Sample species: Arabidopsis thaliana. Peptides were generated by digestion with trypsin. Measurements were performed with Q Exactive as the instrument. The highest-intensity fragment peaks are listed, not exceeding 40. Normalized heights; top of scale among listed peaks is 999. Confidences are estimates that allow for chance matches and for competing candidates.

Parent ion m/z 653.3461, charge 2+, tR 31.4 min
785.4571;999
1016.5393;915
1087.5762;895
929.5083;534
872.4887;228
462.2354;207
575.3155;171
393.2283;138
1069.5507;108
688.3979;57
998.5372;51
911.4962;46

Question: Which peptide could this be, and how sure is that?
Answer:
1. AFASGSPIIGETR	confident

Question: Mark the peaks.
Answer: [(393.2283, "y(7)^2"), (462.2354, "y(4)"), (575.3155, "y(5)"), (688.3979, "y(6)"), (785.4571, "y(7)"), (872.4887, "y(8)"), (911.4962, "y(9)-18"), (929.5083, "y(9)"), (998.5372, "y(10)-18"), (1016.5393, "y(10)"), (1069.5507, "y(11)-18"), (1087.5762, "y(11)")]

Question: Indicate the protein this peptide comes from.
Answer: Gamma-aminobutyrate transaminase POP2, mitochondrial (POP2, Q94CE5), residues 404 to 416; the same sequence is also encoded elsewhere (other genes: 1).

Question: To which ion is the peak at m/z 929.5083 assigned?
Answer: You are looking at y(9) at m/z 929.5083, which corresponds to the last 9 residues (GSPIIGETR), charge 1+.